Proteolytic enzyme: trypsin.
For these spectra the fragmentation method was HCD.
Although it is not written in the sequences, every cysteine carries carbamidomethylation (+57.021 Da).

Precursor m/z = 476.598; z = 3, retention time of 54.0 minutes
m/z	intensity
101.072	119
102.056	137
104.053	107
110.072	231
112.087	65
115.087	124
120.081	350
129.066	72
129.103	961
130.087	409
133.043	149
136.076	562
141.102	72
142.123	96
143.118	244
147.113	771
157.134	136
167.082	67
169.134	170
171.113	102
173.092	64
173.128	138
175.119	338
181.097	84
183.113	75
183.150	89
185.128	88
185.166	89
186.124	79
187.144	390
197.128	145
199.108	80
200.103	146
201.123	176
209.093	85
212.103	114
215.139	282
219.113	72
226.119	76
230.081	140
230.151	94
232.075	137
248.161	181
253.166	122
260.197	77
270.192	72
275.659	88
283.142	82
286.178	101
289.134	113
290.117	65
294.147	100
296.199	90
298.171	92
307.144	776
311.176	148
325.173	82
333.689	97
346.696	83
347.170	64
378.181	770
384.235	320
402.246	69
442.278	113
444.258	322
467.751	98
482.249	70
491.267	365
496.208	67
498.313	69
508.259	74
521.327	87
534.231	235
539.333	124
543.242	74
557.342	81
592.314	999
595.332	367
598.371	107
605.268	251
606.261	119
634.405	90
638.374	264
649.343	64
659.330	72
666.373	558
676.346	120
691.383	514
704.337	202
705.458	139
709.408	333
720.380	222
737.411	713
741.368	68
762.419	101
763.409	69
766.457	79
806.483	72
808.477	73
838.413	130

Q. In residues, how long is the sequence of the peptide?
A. The peptide has 13 residues.

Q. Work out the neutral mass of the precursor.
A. From (m/z − 1.00728) × 3 we get 1426.772 Da.

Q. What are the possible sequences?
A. IRNPNAAVTLACK, probability 0.99

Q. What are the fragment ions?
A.
- y1 +K, 147.113
- y2 +C, 307.144
- y3 +A, 378.181
- y4 +L, 491.267
- y5 +T, 592.314
- y6 +V, 691.383
- y7 +A, 762.419
- b2 +IR, 270.192
- b3 +N, 384.235
- b5 +PN, 595.332
- b5^2, 298.171
- b6 +A, 666.373
- b6^2, 333.689
- b7 +A, 737.411
- y1-H2O, 129.103
- y1-NH3, 130.087
- y2-H2O, 289.134
- y2-NH3, 290.117
- b2-NH3, 253.166
- b6-NH3, 649.343
- b6-NH3^2, 325.173
- b7-NH3, 720.380
- a6, 638.374
- a7, 709.408
- internal PNA, 283.142
- internal TLA, 286.178
- internal RNPN, 482.249
- R-NH3 immonium, 112.087
- C(cam) immonium, 133.043

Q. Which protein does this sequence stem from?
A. DNA excision repair protein ERCC-6 (ERCC6, Q03468), residues 651 to 663.